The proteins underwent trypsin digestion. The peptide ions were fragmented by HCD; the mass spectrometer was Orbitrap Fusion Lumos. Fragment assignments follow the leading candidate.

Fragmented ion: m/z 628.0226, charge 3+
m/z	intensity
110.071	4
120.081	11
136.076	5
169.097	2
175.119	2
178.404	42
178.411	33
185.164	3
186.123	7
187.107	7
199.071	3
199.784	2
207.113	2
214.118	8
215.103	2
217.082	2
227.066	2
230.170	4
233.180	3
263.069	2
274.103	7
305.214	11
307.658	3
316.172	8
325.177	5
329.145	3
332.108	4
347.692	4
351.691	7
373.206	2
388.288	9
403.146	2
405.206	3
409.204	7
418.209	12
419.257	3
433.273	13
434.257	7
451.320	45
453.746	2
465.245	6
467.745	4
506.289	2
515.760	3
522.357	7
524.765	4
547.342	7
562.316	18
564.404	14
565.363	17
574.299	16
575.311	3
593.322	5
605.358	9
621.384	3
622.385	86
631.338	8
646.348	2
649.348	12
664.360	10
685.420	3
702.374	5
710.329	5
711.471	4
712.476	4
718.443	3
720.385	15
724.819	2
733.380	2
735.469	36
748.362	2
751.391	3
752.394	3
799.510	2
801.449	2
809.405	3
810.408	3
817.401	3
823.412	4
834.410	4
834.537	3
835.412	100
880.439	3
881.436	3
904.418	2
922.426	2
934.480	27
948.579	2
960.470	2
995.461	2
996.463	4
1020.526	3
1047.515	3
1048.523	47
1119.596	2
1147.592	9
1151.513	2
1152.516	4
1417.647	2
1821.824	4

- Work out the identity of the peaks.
  451.320 [y1], 565.363 [y2], 622.385 [y3], 735.469 [y4], 834.537 [y5], 948.579 [y6], 433.273 [b1], 562.316 [b2], 649.348 [b3], 720.385 [b4], 835.412 [b5], 934.480 [b6], 1048.523 [b7], 1147.592 [b8], 605.358 [y3-NH3], 718.443 [y4-NH3], 631.338 [b3-H2O], 702.374 [b4-H2O], 817.401 [b5-H2O], 1020.526 [a7], 1119.596 [a8], 186.123 [VN-CO internal], 187.107 [DV-CO internal], 199.071 [ES-H2O internal], 214.118 [VN internal], 215.103 [DV internal], 217.082 [ES internal], 274.103 [SAD internal], 329.145 [DVN internal], 403.146 [ESAD internal], 305.214 [whole tag]

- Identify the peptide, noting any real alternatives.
  [+304.2071]-QESADVNVIGNK[+304.2071], 99%
Further peaks fit a co-eluting peptide: [+304.2071]-C[+57.0215]PGESSHIC[+57.0215]DFIR (3+, m/z 627.97): 175.119 [y1], 710.329 [y5], 748.362 [b4], 823.412 [y6], 922.426 [b6], 960.470 [y7], 1417.647 [y12]